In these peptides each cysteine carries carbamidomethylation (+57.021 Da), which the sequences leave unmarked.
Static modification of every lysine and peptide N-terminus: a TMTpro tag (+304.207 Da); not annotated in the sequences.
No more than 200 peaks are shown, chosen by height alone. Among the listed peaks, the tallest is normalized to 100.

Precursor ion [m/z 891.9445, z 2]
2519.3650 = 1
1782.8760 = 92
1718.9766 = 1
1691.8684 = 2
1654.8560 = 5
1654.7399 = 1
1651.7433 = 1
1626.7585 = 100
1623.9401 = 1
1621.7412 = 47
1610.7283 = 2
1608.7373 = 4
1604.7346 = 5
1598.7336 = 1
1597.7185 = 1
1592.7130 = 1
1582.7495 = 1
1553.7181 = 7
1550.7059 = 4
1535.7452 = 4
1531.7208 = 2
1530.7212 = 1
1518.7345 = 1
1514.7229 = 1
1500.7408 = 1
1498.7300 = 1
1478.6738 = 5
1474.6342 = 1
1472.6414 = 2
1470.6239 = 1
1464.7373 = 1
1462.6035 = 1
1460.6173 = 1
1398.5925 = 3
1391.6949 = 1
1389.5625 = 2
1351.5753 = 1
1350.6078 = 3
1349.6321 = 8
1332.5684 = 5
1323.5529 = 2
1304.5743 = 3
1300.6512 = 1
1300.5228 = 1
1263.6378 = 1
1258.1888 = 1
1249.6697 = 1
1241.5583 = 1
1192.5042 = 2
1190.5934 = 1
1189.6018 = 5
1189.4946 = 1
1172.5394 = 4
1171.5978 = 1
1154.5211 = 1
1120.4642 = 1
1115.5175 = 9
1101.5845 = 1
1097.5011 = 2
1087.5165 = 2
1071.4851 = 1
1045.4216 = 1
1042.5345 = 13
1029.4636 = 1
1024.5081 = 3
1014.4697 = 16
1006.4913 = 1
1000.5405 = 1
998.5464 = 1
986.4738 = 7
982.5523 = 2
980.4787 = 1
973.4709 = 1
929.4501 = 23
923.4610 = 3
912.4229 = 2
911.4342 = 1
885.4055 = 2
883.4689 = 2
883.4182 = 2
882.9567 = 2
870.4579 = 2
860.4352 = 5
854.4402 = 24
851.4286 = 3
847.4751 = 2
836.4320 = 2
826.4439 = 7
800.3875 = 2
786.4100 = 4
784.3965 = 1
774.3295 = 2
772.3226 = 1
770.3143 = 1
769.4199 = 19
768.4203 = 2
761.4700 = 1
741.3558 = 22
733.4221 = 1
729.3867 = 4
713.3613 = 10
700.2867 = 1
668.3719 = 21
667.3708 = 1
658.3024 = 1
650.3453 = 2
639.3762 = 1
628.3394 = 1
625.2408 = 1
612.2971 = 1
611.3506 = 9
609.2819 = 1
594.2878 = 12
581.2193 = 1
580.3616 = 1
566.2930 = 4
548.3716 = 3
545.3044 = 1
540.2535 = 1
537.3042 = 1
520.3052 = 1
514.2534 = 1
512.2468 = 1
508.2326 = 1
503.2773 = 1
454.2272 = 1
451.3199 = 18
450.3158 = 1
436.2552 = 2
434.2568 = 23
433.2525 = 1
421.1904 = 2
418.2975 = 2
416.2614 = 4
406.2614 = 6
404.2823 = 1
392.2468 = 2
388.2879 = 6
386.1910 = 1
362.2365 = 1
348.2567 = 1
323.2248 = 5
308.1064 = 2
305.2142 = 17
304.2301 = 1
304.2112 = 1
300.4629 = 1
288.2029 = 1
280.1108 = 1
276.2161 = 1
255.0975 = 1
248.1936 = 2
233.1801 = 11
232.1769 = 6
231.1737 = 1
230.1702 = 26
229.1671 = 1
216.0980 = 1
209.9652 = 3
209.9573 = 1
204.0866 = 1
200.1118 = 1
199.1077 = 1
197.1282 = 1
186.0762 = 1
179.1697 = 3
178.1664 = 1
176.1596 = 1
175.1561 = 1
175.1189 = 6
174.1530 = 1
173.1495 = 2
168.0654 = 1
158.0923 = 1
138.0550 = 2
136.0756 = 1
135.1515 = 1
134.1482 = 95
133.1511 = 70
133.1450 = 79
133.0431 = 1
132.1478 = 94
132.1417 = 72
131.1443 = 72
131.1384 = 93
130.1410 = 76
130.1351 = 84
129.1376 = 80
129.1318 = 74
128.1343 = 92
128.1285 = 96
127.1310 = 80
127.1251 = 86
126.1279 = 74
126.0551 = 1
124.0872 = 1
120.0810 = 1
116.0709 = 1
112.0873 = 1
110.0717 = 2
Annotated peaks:
451.3199	y1 +K
611.3506	y2 +C
668.3719	y3 +G
769.4199	y4 +T
929.4501	y5 +C
1042.5345	y6 +L
1189.6018	y7 +F
1349.6321	y8 +C
434.2568	b1 +E
594.2878	b2 +C
741.3558	b3 +F
854.4402	b4 +L
1014.4697	b5 +C
1115.5175	b6 +T
1172.5394	b7 +G
1332.5684	b8 +C
911.4342	y5-H2O
912.4229	y5-NH3
1171.5978	y7-H2O
836.4320	b4-H2O
1097.5011	b6-H2O
1154.5211	b7-H2O
406.2614	a1
566.2930	a2
713.3613	a3
826.4439	a4
986.4738	a5
1087.5165	a6
1304.5743	a8
1782.8760	prec
421.1904	int. CFL
581.2193	int. CFLC
120.0810	imm. F
133.0431	imm. C(cam)
305.2142	intact tag
126.1279	tag reporter
127.1251	tag reporter
127.1310	tag reporter
128.1285	tag reporter
128.1343	tag reporter
129.1318	tag reporter
129.1376	tag reporter
130.1351	tag reporter
130.1410	tag reporter
131.1384	tag reporter
131.1443	tag reporter
132.1417	tag reporter
132.1478	tag reporter
133.1450	tag reporter
133.1511	tag reporter
134.1482	tag reporter
135.1515	tag reporter
Suggested sequence: ECFLCTGCK
How sure: 99%
Formula: C63[13C]14H125N15[15N]4O22S3
Theoretical neutral mass: 1781.8760 Da
Cleavages seen: 8 of 8
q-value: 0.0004
Protein's organism: Python bivittatus
Neutral mass: 1781.874 Da
Order not shown by the fragments: none

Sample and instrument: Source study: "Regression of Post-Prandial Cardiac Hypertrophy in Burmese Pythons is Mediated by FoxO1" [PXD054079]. organism=Python bivittatus. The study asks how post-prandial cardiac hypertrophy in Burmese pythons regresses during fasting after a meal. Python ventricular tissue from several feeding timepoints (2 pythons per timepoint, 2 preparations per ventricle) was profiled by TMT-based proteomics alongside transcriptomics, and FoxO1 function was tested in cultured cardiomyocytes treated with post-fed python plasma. The sample: material: heart ventricle tissue; mixed: pooled feeding timepoints (TMT multiplex). Digested with trypsin. MS used: Q Exactive HF-X. Multiply charged fragments may be listed at their singly charged m/z, since the data were charge-deconvoluted.